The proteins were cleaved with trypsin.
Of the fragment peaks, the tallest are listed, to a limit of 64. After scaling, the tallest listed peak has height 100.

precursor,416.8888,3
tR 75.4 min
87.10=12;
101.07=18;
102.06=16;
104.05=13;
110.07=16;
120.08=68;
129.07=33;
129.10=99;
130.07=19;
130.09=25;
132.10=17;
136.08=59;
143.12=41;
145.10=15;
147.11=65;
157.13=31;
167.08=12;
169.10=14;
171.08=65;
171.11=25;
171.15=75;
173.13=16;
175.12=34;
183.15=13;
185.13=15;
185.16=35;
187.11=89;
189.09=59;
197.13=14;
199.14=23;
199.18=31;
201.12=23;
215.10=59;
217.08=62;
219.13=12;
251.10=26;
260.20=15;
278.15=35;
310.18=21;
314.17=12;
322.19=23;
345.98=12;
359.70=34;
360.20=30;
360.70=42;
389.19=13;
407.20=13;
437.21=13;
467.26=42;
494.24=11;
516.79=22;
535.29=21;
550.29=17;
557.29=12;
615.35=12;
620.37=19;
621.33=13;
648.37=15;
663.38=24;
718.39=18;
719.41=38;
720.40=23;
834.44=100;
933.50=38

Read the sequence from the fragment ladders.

For precursor m/z 416.8888 and charge 3+: neutral mass 1247.645 Da.

y ladder, read from the C-terminal end, beginning with water plus a proton (19.018):
y1 147.11: +128.09 = K
y2 278.15: +131.04 = M
y3 407.20: +129.05 = E
y4 535.29: +128.09 = K
y5 648.37: +113.08 = L/I
y6 719.41: +71.04 = A
y7 834.44: +115.03 = D
y8 933.50: +99.06 = V
From the end of the y ladder to the whole peptide (MH+): 315.15 = unidentified residues

The steps fix [gap 315.15]VDALKEMK, where a mass stands for residues that they leave open. I and L are not distinguished.

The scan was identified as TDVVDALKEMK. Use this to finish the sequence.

315.15 = TDV (calculated 315.143)
Whole peptide: calculated 1247.643 Da, measured 1247.645.

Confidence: 99%
Fragment ions: 834.44 y7 | 129.10 y1-18 | 147.11 y1 | 217.08 b2 | 189.09 a2 | 467.26 y8^2+ | 719.41 y6 | 933.50 y8 | 278.15 y2 | 360.20 y6^2+ | 130.09 y1-17 | 516.79 y9^2+ | 535.29 y4 | 102.06 imm E | 648.37 y5 | 104.05 imm M | 407.20 y3 | 389.19 y3-18 | 314.17 DVV internal